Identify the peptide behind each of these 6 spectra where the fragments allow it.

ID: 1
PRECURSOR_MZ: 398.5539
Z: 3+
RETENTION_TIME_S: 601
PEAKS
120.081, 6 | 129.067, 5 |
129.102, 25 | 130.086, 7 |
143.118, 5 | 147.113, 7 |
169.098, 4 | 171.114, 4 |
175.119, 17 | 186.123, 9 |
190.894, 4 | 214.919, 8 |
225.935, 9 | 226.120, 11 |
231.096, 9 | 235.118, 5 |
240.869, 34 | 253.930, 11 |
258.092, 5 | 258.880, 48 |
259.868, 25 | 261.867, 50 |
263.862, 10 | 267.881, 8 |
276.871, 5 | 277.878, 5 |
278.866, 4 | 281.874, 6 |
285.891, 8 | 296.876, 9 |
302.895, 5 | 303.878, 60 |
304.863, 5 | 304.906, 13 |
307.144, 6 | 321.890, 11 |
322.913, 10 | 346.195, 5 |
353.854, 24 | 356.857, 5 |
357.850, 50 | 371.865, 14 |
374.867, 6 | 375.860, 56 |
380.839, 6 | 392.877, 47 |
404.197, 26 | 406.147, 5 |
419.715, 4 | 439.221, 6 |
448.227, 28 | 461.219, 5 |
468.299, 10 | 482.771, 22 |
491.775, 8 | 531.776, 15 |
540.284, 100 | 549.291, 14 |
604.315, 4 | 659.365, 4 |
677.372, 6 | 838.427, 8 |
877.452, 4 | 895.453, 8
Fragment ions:
147.113  y1 +K
307.144  y2 +C(cam)
404.197  y3 +P
604.315  y5 +TV
895.453  y7 +PH(cam)
448.227  y7++
171.114  b2 +IG
346.195  b6++
129.102  y1-H2O
130.086  y1-NH3
439.221  y7-H2O++
531.776  y9-H2O++
143.118  a2
392.877  parent-NH3+++
Suggested sequence: IGKPH(cam)TVPC(cam)K (confidence 0.30) or IGK(cam)PHTVPC(cam)K (confidence 0.10)
These differ only in where the modification sits.

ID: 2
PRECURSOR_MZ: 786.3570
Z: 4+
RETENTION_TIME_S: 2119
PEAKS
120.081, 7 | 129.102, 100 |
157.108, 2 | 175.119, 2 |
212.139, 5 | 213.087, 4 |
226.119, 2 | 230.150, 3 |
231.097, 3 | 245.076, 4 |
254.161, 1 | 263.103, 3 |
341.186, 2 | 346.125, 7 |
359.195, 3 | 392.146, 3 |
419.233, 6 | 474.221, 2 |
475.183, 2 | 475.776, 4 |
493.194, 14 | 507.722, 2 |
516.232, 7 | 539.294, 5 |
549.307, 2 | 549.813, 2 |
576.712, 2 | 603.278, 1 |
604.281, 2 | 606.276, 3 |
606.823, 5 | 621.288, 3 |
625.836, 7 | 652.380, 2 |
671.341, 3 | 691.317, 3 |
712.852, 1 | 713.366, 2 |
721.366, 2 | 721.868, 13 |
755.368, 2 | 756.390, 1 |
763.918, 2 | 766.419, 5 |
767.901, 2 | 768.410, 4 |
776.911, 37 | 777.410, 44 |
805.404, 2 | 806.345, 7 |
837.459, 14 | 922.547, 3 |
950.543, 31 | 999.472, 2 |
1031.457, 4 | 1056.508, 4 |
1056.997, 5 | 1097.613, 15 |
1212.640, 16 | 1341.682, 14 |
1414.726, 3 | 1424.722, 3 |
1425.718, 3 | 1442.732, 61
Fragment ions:
175.119  y1 +R
604.281  y4 +QWD
691.317  y5 +S
806.345  y6 +D
1031.457  y8 +PQ
516.232  y8++
755.368  b12++
999.472  b16++
157.108  y1-H2O
507.722  y8-NH3++
120.081  immonium F
Suggested sequence: FSSYHVKTAFFH(cam)VC(cam)TQNPQDSQWDR (confidence 0.10) or FSSYH(cam)VKTAFFHVC(cam)TQNPQDSQWDR (confidence 0.10) or FSSYHVK(cam)TAFFHVC(cam)TQNPQDSQWDR (confidence 0.10)
These differ only in where the modification sits.

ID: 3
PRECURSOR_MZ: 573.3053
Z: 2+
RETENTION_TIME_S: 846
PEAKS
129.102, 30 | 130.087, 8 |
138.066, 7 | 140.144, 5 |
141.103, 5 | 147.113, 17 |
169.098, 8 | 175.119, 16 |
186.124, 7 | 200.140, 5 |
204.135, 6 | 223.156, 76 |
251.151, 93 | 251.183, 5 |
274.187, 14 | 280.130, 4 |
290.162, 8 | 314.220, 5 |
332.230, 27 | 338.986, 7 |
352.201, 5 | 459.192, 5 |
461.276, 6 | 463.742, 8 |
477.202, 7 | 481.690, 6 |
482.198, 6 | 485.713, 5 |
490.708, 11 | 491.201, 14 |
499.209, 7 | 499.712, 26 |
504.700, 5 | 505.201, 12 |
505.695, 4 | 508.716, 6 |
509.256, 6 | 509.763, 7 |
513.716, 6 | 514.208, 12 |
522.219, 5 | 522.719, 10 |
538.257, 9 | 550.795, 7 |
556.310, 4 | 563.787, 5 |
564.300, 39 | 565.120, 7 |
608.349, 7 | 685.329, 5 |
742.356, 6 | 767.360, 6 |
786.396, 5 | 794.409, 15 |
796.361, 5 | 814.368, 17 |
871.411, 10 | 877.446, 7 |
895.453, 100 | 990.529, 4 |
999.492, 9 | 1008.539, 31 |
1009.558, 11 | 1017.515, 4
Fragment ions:
147.113  y1 +K
332.230  y2 +K(cam)
461.276  y3 +E
608.349  y4 +F
794.409  y6 +GE
895.453  y7 +T
1008.539  y8 +L
251.151  b2 +HL
352.201  b3 +T
538.257  b5 +GE
685.329  b6 +F
814.368  b7 +E
999.492  b8 +K(cam)
129.102  y1-H2O
130.087  y1-NH3
314.220  y2-H2O
877.446  y7-H2O
990.529  y8-H2O
796.361  b7-H2O
223.156  a2
564.300  parent-H2O++
Suggested sequence: HLTGEFEK(cam)K (confidence 0.40)

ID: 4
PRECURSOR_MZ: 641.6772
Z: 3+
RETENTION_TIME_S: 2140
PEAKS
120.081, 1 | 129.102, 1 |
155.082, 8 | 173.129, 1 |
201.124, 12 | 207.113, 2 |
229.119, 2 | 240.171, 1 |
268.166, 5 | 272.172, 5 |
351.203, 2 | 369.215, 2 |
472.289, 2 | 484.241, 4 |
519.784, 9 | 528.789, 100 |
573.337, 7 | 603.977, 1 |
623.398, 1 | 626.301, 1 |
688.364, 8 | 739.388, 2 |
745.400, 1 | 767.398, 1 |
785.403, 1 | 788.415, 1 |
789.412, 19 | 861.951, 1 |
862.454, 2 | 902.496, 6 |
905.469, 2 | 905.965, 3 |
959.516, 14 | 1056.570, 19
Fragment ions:
626.301  y5
739.388  y6 +L
788.415  y13++
861.951  y14++ +F
905.469  y15++ +S
603.977  y15+++
201.124  b2 +LS
129.102  y1-H2O
173.129  a2
120.081  immonium F
862.454  y14++ iso1
905.965  y15++ iso1
Suggested sequence: LSFSHIEKEILNNH(cam)GK (confidence 0.35)

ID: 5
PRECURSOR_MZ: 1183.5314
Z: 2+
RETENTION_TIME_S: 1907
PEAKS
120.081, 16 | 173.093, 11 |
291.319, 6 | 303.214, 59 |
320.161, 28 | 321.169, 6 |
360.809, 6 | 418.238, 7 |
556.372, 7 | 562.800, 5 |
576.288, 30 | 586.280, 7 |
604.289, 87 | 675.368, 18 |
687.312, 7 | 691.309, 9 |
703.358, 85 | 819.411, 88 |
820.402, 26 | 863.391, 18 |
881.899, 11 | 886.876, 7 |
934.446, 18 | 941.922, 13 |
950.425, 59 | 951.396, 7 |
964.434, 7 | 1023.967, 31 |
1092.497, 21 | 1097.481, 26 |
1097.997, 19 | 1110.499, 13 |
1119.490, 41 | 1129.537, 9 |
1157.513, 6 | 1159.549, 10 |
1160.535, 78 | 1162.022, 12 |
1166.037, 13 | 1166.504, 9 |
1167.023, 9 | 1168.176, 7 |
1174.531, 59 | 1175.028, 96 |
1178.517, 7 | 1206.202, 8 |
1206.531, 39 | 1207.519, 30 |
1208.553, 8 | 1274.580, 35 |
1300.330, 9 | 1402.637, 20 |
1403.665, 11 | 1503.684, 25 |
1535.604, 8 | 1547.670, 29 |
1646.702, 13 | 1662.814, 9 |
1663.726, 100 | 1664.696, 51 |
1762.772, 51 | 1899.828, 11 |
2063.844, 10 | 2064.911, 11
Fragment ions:
303.214  y2 +RK
418.238  y3 +D
819.411  y6 +SQW
934.446  y7 +D
1160.535  y9 +PQ(deam)
1274.580  y10 +N
1402.637  y11 +Q
1503.684  y12 +T
1663.726  y13 +C(cam)
881.899  y14++ +V
1899.828  y15 +H
950.425  y15++
1023.967  y16++ +F
1097.481  y17++ +F
173.093  b2 +TA
320.161  b3 +F
604.289  b5 +FH
703.358  b6 +V
863.391  b7 +C(cam)
964.434  b8 +T
1092.497  b9 +Q
1206.531  b10 +N
1547.670  b13 +PQ(deam)D
1762.772  b15 +SQ
2063.844  b17 +WD
1110.499  b18++ +R
1646.702  y13-NH3
941.922  y15-NH3++
586.280  b5-H2O
1174.531  parent-H2O++
1175.028  parent-NH3++
120.081  immonium F
Suggested sequence: TAFFHVC(cam)TQNPQ(deam)DSQWDRK (confidence 0.95)
Theoretical neutral mass: 2365.0546 Da
Error: -2.7 ppm
Intensity explained: 74%
Protein match: Cyclic GMP-AMP synthase (CGAS, Q8N884)

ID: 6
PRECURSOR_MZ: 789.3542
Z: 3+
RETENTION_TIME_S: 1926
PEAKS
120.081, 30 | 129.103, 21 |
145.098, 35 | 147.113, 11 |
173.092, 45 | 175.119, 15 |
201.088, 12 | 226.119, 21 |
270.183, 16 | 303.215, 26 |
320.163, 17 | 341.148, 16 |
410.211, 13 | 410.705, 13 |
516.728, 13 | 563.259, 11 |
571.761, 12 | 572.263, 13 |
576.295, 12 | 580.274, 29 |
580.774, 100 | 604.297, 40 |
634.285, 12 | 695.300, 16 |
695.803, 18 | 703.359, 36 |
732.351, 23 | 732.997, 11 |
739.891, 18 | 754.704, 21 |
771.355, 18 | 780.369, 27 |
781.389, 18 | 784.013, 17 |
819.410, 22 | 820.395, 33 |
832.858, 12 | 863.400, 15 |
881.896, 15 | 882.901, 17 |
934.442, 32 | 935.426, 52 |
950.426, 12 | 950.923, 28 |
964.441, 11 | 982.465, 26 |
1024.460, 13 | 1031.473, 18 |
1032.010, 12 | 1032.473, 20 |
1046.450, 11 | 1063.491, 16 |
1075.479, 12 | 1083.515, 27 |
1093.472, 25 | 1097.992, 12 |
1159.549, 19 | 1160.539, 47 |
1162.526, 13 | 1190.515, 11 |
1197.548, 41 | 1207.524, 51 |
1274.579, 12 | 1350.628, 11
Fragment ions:
147.113  y1 +K
303.215  y2 +R
819.410  y6
410.211  y6++
934.442  y7 +D
1063.491  y8 +Q(deam)
1160.539  y9 +P
580.774  y9++
1274.579  y10 +N
881.896  y14++
950.426  y15++ +H
173.092  b2 +TA
320.163  b3 +F
604.297  b5 +FH
703.359  b6 +V
863.400  b7 +C(cam)
964.441  b8 +T
129.103  y1-H2O
1046.450  y8-NH3
571.761  y9-H2O++
572.263  y9-NH3++
1075.479  b9-NH3
145.098  a2
576.295  a5
341.148  int(NPQ(deam))
120.081  immonium F
950.923  y15++ iso1
Suggested sequence: TAFFHVC(cam)TQNPQ(deam)DSQWDRK (confidence 0.45) or TAFFHVC(cam)TQNPQDSQ(deam)WDRK (confidence 0.40)
These differ only in where the modification sits.
Protein match: Cyclic GMP-AMP synthase (CGAS, Q8N884)

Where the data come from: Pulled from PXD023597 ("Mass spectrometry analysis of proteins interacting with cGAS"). Sample from Homo sapiens. Cell lysates immunoprecipitated with S-protein agarose; eluates separated by SDS-PAGE, whole lane cut into 2-mm slices, trypsin-digested, analysed by LC-MS/MS on an Orbitrap Elite; searched with Proteome Discoverer 2.3 against human UniProt. Recorded for this sample: strain: HEK293A; material: cell lysate immunoprecipitate; extract: S-protein agarose pull-down, SDS-PAGE gel slices, trypsin digest. Enzymatic digestion was performed using trypsin. Mass spectrometer LTQ Orbitrap Elite, fragmentation HCD.